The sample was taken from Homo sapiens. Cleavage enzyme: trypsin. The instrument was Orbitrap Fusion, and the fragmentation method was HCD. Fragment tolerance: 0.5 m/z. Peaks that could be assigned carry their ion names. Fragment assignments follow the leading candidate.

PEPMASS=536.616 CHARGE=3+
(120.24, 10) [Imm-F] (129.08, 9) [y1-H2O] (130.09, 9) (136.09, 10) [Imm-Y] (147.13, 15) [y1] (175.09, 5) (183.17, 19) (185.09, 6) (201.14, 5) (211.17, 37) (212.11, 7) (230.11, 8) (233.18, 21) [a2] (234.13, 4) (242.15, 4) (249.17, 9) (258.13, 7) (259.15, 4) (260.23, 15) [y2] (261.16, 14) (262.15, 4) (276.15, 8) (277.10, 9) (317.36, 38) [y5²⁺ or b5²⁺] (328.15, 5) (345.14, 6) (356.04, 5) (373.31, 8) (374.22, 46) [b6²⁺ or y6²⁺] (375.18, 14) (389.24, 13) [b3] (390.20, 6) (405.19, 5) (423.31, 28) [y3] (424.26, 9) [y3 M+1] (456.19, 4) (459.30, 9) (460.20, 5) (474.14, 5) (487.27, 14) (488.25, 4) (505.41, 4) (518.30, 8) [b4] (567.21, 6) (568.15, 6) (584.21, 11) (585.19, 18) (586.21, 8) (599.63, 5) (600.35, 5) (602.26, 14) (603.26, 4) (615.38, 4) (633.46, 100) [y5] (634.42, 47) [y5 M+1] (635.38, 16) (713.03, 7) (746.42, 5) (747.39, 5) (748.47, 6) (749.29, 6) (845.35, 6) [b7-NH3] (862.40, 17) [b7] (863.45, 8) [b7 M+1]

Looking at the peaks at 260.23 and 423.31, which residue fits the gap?
Spacing 163.08 -> tyrosine (Y), residue mass 163.06.

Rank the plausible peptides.
LFQEDNDIPLYLK, 99%

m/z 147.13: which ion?
It is y1 at m/z 147.13: the last residue (K), charge 1+.

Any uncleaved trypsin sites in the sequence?
None.